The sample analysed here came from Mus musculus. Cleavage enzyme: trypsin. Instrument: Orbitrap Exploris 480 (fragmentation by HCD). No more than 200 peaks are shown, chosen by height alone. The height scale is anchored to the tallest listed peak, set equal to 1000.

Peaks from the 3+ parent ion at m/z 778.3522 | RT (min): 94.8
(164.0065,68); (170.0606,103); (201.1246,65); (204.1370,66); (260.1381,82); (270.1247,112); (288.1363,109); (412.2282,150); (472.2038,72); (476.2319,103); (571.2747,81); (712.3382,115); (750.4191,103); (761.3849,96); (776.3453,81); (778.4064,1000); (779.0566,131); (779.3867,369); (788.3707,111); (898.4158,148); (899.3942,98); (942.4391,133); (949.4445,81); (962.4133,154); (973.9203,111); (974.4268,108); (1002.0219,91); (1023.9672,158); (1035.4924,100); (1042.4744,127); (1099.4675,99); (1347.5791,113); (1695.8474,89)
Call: WTVDEQVQFTHWNADM[Oxidation]PGR, 90%
Mods: oxidation on M16 | Formula: C103H145N29O32S | Explained intensity: 34% | Cleavages seen: 7 of 18 | Protein match: Macrophage mannose receptor 1 (Mrc1, Q61830) | Location: 578-596 | Protein's organism: Mus musculus | Measured neutral mass: 2332.035 Da | Residues the ladder does not order: W1-T2, D4-Q8, F9-T10, N13-D15, M16-R19
Marked peaks: a2 (260.1381) | b2-H2O (270.1247) | b2 (288.1363) | y4-CH4SO (412.2282) | VDEQ internal (472.2038) | y4 (476.2319) | y7-CH4SO (712.3382) | y7 (776.3453) | y8-CH4SO (898.4158) | y8 (962.4133) | y16(2+) (973.9203) | y16(2+) 13C (974.4268) | y9 (1099.4675) | y11 (1347.5791)